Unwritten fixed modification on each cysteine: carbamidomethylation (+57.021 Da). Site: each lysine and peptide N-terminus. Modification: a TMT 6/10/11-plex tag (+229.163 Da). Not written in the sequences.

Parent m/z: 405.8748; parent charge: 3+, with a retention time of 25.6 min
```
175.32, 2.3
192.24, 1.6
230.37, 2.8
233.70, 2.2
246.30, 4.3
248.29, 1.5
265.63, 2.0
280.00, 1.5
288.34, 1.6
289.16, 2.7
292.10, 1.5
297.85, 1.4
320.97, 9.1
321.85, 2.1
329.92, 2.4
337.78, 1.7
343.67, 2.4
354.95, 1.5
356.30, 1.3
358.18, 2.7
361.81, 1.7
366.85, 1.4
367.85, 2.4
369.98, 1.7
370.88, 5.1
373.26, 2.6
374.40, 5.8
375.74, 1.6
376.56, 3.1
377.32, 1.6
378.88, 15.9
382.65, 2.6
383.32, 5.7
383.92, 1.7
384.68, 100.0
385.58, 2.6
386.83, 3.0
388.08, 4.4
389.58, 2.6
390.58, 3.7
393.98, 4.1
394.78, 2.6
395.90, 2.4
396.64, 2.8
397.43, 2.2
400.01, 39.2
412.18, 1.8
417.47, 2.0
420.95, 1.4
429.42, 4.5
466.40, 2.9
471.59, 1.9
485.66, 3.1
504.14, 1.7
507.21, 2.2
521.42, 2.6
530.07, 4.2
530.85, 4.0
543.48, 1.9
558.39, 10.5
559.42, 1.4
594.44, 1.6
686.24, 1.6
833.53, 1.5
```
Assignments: 175.32 [y1+], 246.30 [y2+], 383.32 [y3+], 329.92 [y5++], 358.18 [b1+], 429.42 [b2+], 558.39 [b3+], 521.42 [b7++], 320.97 [y5-H2O++], 400.01 [precursor-H2O+++], 559.42 [b3+ iso1]
Possible sequences:
1) QAEQM(ox)HAR | firm
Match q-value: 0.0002
Protein: Rubrerythrin family protein (PAPYR_10151, A0ABQ8U6J6)
Taxon: Paratrimastix pyriformis

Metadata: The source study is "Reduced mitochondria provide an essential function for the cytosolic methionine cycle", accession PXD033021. The sample comes from Paratrimastix pyriformis. The digest was prepared with trypsin. Acquisition: CID on Orbitrap Fusion. Low-resolution MS/MS; allow 0.5 m/z on fragment masses.